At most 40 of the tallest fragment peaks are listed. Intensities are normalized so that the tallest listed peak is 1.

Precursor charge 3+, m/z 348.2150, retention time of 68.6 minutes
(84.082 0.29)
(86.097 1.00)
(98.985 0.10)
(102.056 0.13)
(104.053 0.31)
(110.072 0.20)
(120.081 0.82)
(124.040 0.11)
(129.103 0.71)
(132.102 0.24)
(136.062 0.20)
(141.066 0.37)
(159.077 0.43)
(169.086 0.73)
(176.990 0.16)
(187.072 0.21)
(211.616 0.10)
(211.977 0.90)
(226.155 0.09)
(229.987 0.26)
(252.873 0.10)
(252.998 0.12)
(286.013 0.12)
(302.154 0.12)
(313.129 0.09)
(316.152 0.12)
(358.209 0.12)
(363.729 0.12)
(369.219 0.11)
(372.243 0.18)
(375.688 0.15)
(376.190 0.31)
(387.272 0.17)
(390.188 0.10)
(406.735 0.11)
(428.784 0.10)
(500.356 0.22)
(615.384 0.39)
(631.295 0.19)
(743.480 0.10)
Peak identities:
- y3, 387.27
- y4, 500.36
- y5, 615.38
- y6, 743.48
- y6²⁺, 372.24
- y7²⁺, 428.78
- b2, 187.07
- b7²⁺, 406.74
- y6-NH3²⁺, 363.73
- a2, 159.08
- immonium K-NH3, 84.08
- immonium L/I, 86.10
- immonium E, 102.06
Sequence: GEIKDIRLV (0.99)
Mods: none
Chemical formula: C46H83N13O14
Error: +4.7 ppm
Share of listed intensity explained: 33%
From protein: Protein wntless homolog (WLS, Q5T9L3)
Position in protein: 214-222
Taxon: Homo sapiens
Neutral mass: 1041.623 Da

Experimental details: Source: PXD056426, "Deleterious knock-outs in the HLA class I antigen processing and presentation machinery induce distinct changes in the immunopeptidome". The sample originates from Homo sapiens. The peptides were not produced by a protease digestion step. How were the spectra acquired? On Q Exactive HF, using HCD.